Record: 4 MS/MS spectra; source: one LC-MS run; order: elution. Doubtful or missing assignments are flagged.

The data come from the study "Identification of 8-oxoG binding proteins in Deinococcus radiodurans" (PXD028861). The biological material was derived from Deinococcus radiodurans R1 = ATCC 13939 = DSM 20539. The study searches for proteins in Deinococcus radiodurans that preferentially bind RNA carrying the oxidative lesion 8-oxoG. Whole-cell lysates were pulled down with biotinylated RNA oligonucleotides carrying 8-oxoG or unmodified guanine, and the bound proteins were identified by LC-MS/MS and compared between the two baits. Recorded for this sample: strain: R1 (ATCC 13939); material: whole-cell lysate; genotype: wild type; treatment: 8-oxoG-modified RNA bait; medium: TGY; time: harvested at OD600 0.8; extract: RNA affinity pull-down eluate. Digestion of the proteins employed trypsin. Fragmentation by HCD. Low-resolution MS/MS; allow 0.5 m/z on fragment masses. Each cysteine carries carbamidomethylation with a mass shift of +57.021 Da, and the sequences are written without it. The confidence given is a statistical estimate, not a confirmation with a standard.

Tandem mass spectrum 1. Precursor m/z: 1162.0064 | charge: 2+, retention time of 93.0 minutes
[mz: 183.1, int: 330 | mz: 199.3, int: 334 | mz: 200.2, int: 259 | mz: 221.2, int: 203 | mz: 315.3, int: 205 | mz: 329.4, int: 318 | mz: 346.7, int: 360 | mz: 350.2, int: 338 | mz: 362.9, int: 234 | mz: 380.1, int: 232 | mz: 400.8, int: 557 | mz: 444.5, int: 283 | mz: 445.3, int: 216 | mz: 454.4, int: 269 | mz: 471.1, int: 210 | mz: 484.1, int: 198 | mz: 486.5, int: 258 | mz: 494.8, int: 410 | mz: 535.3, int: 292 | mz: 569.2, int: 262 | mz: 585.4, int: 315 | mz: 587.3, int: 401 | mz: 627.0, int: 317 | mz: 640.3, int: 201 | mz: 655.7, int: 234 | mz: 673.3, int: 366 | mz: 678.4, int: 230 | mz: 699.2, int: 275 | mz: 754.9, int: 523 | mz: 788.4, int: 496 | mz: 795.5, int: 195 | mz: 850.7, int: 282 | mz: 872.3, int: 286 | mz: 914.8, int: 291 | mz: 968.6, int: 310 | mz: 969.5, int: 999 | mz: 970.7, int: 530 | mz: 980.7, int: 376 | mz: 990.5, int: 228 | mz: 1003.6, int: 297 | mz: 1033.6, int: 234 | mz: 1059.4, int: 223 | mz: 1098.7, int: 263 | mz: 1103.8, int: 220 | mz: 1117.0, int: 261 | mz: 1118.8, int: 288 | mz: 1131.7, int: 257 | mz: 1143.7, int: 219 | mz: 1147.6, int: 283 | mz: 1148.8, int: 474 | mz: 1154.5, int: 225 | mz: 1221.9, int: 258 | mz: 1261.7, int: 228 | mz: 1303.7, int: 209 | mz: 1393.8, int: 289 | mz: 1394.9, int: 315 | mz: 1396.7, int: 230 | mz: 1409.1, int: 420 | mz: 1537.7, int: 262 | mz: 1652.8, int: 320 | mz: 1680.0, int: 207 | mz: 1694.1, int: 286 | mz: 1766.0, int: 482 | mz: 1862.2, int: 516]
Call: VMDVIIDEFNDDEDDQPGTR
Match confidence: 0.75
Runners-up: nothing close
Measured neutral mass: 2321.998 Da
Identified fragments:
[mz: 183.1, int: 330 [none] | mz: 199.3, int: 334 [none] | mz: 200.2, int: 259 [none] | mz: 221.2, int: 203 [none] | mz: 315.3, int: 205 [y3-H2O] | mz: 329.4, int: 318 [none] | mz: 346.7, int: 360 [none] | mz: 350.2, int: 338 [none] | mz: 362.9, int: 234 [none] | mz: 380.1, int: 232 [none] | mz: 400.8, int: 557 [none] | mz: 444.5, int: 283 [none] | mz: 445.3, int: 216 [none] | mz: 454.4, int: 269 [none] | mz: 471.1, int: 210 [none] | mz: 484.1, int: 198 [none] | mz: 486.5, int: 258 [none] | mz: 494.8, int: 410 [none] | mz: 535.3, int: 292 [none] | mz: 569.2, int: 262 [none] | mz: 585.4, int: 315 [none] | mz: 587.3, int: 401 [none] | mz: 627.0, int: 317 [none] | mz: 640.3, int: 201 [none] | mz: 655.7, int: 234 [none] | mz: 673.3, int: 366 [y6] | mz: 678.4, int: 230 [none] | mz: 699.2, int: 275 [none] | mz: 754.9, int: 523 [none] | mz: 788.4, int: 496 [y7] | mz: 795.5, int: 195 [none] | mz: 850.7, int: 282 [none] | mz: 872.3, int: 286 [none] | mz: 914.8, int: 291 [none] | mz: 968.6, int: 310 [none] | mz: 969.5, int: 999 [none] | mz: 970.7, int: 530 [none] | mz: 980.7, int: 376 [none] | mz: 990.5, int: 228 [none] | mz: 1003.6, int: 297 [none] | mz: 1033.6, int: 234 [none] | mz: 1059.4, int: 223 [none] | mz: 1098.7, int: 263 [none] | mz: 1103.8, int: 220 [y19-H2O++] | mz: 1117.0, int: 261 [none] | mz: 1118.8, int: 288 [none] | mz: 1131.7, int: 257 [none] | mz: 1143.7, int: 219 [none] | mz: 1147.6, int: 283 [y10] | mz: 1148.8, int: 474 [none] | mz: 1154.5, int: 225 [none] | mz: 1221.9, int: 258 [none] | mz: 1261.7, int: 228 [y11] | mz: 1303.7, int: 209 [none] | mz: 1393.8, int: 289 [none] | mz: 1394.9, int: 315 [none] | mz: 1396.7, int: 230 [none] | mz: 1409.1, int: 420 [none] | mz: 1537.7, int: 262 [y13] | mz: 1652.8, int: 320 [y14] | mz: 1680.0, int: 207 [none] | mz: 1694.1, int: 286 [none] | mz: 1766.0, int: 482 [y15] | mz: 1862.2, int: 516 [none]]

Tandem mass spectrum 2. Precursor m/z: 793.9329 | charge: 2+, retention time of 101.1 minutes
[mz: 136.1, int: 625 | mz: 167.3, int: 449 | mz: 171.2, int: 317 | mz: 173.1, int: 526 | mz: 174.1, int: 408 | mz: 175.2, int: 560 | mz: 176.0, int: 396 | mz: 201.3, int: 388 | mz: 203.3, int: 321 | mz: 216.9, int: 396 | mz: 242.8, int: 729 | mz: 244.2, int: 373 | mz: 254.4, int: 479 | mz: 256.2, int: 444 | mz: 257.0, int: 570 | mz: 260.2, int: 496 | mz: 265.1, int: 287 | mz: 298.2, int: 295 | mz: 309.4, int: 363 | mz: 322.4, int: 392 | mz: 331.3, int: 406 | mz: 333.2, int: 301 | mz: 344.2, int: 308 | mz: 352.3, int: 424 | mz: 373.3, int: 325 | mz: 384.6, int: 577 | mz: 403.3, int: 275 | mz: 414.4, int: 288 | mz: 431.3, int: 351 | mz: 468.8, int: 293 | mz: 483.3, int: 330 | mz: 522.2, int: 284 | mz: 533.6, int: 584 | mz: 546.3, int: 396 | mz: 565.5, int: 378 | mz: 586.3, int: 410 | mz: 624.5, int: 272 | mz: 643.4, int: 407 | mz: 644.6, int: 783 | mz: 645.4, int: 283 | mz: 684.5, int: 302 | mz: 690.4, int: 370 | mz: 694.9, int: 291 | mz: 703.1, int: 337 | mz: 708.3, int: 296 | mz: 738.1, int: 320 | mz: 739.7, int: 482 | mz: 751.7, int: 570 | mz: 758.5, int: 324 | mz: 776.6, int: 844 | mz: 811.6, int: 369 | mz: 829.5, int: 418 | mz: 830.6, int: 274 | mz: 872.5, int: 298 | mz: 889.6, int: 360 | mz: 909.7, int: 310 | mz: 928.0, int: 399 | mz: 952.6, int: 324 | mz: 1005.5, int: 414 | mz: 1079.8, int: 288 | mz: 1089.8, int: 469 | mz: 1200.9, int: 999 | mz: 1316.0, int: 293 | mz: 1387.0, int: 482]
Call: VTDAGSLLANLEAGVR as its M+1 isotope
Match confidence: 0.75
Runners-up: nothing close
Measured neutral mass: 1585.851 Da (M+1 peak)
Identified fragments:
[mz: 136.1, int: 625 [none] | mz: 167.3, int: 449 [none] | mz: 171.2, int: 317 [none] | mz: 173.1, int: 526 [none] | mz: 174.1, int: 408 [none] | mz: 175.2, int: 560 [y1] | mz: 176.0, int: 396 [none] | mz: 201.3, int: 388 [b2] | mz: 203.3, int: 321 [none] | mz: 216.9, int: 396 [none] | mz: 242.8, int: 729 [none] | mz: 244.2, int: 373 [none] | mz: 254.4, int: 479 [none] | mz: 256.2, int: 444 [none] | mz: 257.0, int: 570 [none] | mz: 260.2, int: 496 [none] | mz: 265.1, int: 287 [none] | mz: 298.2, int: 295 [b3-H2O] | mz: 309.4, int: 363 [none] | mz: 322.4, int: 392 [none] | mz: 331.3, int: 406 [y3] | mz: 333.2, int: 301 [none] | mz: 344.2, int: 308 [none] | mz: 352.3, int: 424 [none] | mz: 373.3, int: 325 [none] | mz: 384.6, int: 577 [none] | mz: 403.3, int: 275 [none] | mz: 414.4, int: 288 [none] | mz: 431.3, int: 351 [none] | mz: 468.8, int: 293 [none] | mz: 483.3, int: 330 [none] | mz: 522.2, int: 284 [none] | mz: 533.6, int: 584 [none] | mz: 546.3, int: 396 [none] | mz: 565.5, int: 378 [none] | mz: 586.3, int: 410 [none] | mz: 624.5, int: 272 [none] | mz: 643.4, int: 407 [none] | mz: 644.6, int: 783 [none] | mz: 645.4, int: 283 [none] | mz: 684.5, int: 302 [none] | mz: 690.4, int: 370 [none] | mz: 694.9, int: 291 [none] | mz: 703.1, int: 337 [none] | mz: 708.3, int: 296 [none] | mz: 738.1, int: 320 [none] | mz: 739.7, int: 482 [none] | mz: 751.7, int: 570 [none] | mz: 758.5, int: 324 [y7] | mz: 776.6, int: 844 [none] | mz: 811.6, int: 369 [none] | mz: 829.5, int: 418 [y8] | mz: 830.6, int: 274 [y8 isotope] | mz: 872.5, int: 298 [none] | mz: 889.6, int: 360 [none] | mz: 909.7, int: 310 [none] | mz: 928.0, int: 399 [none] | mz: 952.6, int: 324 [none] | mz: 1005.5, int: 414 [none] | mz: 1079.8, int: 288 [none] | mz: 1089.8, int: 469 [none] | mz: 1200.9, int: 999 [none] | mz: 1316.0, int: 293 [none] | mz: 1387.0, int: 482 [none]]

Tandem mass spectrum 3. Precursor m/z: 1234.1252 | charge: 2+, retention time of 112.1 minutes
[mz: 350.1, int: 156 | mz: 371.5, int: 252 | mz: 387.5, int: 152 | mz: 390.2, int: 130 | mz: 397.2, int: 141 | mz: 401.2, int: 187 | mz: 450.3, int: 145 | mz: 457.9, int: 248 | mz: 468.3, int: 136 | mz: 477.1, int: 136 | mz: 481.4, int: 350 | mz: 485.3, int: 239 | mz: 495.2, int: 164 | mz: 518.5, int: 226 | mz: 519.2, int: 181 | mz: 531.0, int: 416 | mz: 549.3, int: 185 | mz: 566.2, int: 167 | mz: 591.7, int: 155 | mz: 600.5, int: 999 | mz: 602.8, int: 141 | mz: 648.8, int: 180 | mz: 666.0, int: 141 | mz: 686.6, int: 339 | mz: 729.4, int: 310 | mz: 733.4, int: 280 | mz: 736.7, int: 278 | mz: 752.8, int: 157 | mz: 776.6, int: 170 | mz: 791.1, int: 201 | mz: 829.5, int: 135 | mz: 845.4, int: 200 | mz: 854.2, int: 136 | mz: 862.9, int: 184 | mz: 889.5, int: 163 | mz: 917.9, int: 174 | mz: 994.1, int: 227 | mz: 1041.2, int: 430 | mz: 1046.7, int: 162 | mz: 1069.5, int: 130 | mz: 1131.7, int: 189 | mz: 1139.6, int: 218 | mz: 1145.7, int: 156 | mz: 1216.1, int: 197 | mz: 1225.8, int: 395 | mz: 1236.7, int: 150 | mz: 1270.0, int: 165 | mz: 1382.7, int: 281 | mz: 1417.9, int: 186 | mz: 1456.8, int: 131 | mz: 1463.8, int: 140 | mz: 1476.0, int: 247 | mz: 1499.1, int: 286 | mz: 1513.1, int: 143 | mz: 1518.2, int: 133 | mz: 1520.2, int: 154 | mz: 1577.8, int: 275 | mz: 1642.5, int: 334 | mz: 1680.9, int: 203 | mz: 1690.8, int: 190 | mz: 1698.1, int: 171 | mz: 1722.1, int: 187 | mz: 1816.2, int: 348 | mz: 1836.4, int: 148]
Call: VQVSAYQLGDYLTADIEPLDAGK as its M+1 isotope
Match confidence: 0.25
Runners-up: nothing close
Measured neutral mass: 2466.236 Da (M+1 peak)
Identified fragments:
[mz: 350.1, int: 156 [none] | mz: 371.5, int: 252 [none] | mz: 387.5, int: 152 [none] | mz: 390.2, int: 130 [y4] | mz: 397.2, int: 141 [b4-NH3] | mz: 401.2, int: 187 [none] | mz: 450.3, int: 145 [none] | mz: 457.9, int: 248 [none] | mz: 468.3, int: 136 [b5-NH3] | mz: 477.1, int: 136 [none] | mz: 481.4, int: 350 [none] | mz: 485.3, int: 239 [b5] | mz: 495.2, int: 164 [none] | mz: 518.5, int: 226 [none] | mz: 519.2, int: 181 [none] | mz: 531.0, int: 416 [none] | mz: 549.3, int: 185 [none] | mz: 566.2, int: 167 [none] | mz: 591.7, int: 155 [none] | mz: 600.5, int: 999 [y6] | mz: 602.8, int: 141 [none] | mz: 648.8, int: 180 [none] | mz: 666.0, int: 141 [none] | mz: 686.6, int: 339 [none] | mz: 729.4, int: 310 [y7] | mz: 733.4, int: 280 [none] | mz: 736.7, int: 278 [none] | mz: 752.8, int: 157 [none] | mz: 776.6, int: 170 [b7] | mz: 791.1, int: 201 [none] | mz: 829.5, int: 135 [none] | mz: 845.4, int: 200 [none] | mz: 854.2, int: 136 [none] | mz: 862.9, int: 184 [none] | mz: 889.5, int: 163 [b8] | mz: 917.9, int: 174 [none] | mz: 994.1, int: 227 [none] | mz: 1041.2, int: 430 [none] | mz: 1046.7, int: 162 [none] | mz: 1069.5, int: 130 [none] | mz: 1131.7, int: 189 [none] | mz: 1139.6, int: 218 [none] | mz: 1145.7, int: 156 [none] | mz: 1216.1, int: 197 [none] | mz: 1225.8, int: 395 [none] | mz: 1236.7, int: 150 [none] | mz: 1270.0, int: 165 [none] | mz: 1382.7, int: 281 [none] | mz: 1417.9, int: 186 [none] | mz: 1456.8, int: 131 [none] | mz: 1463.8, int: 140 [none] | mz: 1476.0, int: 247 [none] | mz: 1499.1, int: 286 [none] | mz: 1513.1, int: 143 [none] | mz: 1518.2, int: 133 [none] | mz: 1520.2, int: 154 [none] | mz: 1577.8, int: 275 [y15] | mz: 1642.5, int: 334 [none] | mz: 1680.9, int: 203 [none] | mz: 1690.8, int: 190 [y16] | mz: 1698.1, int: 171 [none] | mz: 1722.1, int: 187 [none] | mz: 1816.2, int: 348 [none] | mz: 1836.4, int: 148 [none]]

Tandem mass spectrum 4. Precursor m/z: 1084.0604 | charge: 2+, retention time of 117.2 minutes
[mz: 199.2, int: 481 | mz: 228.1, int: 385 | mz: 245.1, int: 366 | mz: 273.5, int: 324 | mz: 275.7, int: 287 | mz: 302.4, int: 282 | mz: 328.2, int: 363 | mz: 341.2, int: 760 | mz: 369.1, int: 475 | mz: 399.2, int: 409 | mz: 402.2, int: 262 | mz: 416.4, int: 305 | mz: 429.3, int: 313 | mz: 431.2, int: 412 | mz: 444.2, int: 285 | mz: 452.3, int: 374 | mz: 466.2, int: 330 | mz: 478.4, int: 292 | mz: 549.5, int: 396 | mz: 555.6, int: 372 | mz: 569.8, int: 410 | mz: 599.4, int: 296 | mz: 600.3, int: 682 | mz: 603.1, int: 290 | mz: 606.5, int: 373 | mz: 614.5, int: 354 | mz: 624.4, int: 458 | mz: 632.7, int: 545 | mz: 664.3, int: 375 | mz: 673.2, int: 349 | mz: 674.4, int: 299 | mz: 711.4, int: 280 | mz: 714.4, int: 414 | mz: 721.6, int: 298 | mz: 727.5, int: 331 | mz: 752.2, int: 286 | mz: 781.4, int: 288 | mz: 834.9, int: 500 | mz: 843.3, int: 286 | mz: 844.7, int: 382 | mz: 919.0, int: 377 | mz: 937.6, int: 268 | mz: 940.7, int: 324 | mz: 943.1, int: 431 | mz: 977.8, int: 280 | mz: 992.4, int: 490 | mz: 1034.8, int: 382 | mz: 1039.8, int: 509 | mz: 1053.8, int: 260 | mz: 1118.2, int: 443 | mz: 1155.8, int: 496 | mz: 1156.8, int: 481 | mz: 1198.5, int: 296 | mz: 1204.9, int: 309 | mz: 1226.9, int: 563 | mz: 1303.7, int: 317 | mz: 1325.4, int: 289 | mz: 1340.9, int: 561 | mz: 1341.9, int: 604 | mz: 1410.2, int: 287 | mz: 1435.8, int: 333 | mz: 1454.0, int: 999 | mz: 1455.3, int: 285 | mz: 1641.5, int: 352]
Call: VLSGQDLLNAAYSLDGAMTVK as its M+1 isotope
Match confidence: 0.99
Runners-up: nothing close
Chemical formula: C94H156N24O32S | Monoisotopic mass: 2165.1038 Da | Explained intensity: 21% | Protein's organism: Deinococcus radiodurans | Measured neutral mass: 2166.106 Da (M+1 peak) | Residues whose order the peaks leave open: V1-L2, S3-D6, A11-L14, M18-K21
Identified fragments:
[mz: 199.2, int: 481 [none] | mz: 228.1, int: 385 [none] | mz: 245.1, int: 366 [none] | mz: 273.5, int: 324 [none] | mz: 275.7, int: 287 [none] | mz: 302.4, int: 282 [none] | mz: 328.2, int: 363 [none] | mz: 341.2, int: 760 [none] | mz: 369.1, int: 475 [none] | mz: 399.2, int: 409 [none] | mz: 402.2, int: 262 [none] | mz: 416.4, int: 305 [none] | mz: 429.3, int: 313 [none] | mz: 431.2, int: 412 [none] | mz: 444.2, int: 285 [none] | mz: 452.3, int: 374 [none] | mz: 466.2, int: 330 [none] | mz: 478.4, int: 292 [y4] | mz: 549.5, int: 396 [y5] | mz: 555.6, int: 372 [none] | mz: 569.8, int: 410 [none] | mz: 599.4, int: 296 [none] | mz: 600.3, int: 682 [b6] | mz: 603.1, int: 290 [none] | mz: 606.5, int: 373 [y6] | mz: 614.5, int: 354 [none] | mz: 624.4, int: 458 [none] | mz: 632.7, int: 545 [none] | mz: 664.3, int: 375 [none] | mz: 673.2, int: 349 [none] | mz: 674.4, int: 299 [none] | mz: 711.4, int: 280 [none] | mz: 714.4, int: 414 [none] | mz: 721.6, int: 298 [y7] | mz: 727.5, int: 331 [none] | mz: 752.2, int: 286 [none] | mz: 781.4, int: 288 [none] | mz: 834.9, int: 500 [none] | mz: 843.3, int: 286 [none] | mz: 844.7, int: 382 [none] | mz: 919.0, int: 377 [none] | mz: 937.6, int: 268 [none] | mz: 940.7, int: 324 [b9] | mz: 943.1, int: 431 [none] | mz: 977.8, int: 280 [y19++] | mz: 992.4, int: 490 [none] | mz: 1034.8, int: 382 [none] | mz: 1039.8, int: 509 [none] | mz: 1053.8, int: 260 [none] | mz: 1118.2, int: 443 [none] | mz: 1155.8, int: 496 [y11] | mz: 1156.8, int: 481 [none] | mz: 1198.5, int: 296 [none] | mz: 1204.9, int: 309 [none] | mz: 1226.9, int: 563 [y12] | mz: 1303.7, int: 317 [none] | mz: 1325.4, int: 289 [none] | mz: 1340.9, int: 561 [y13] | mz: 1341.9, int: 604 [none] | mz: 1410.2, int: 287 [none] | mz: 1435.8, int: 333 [none] | mz: 1454.0, int: 999 [y14] | mz: 1455.3, int: 285 [none] | mz: 1641.5, int: 352 [none]]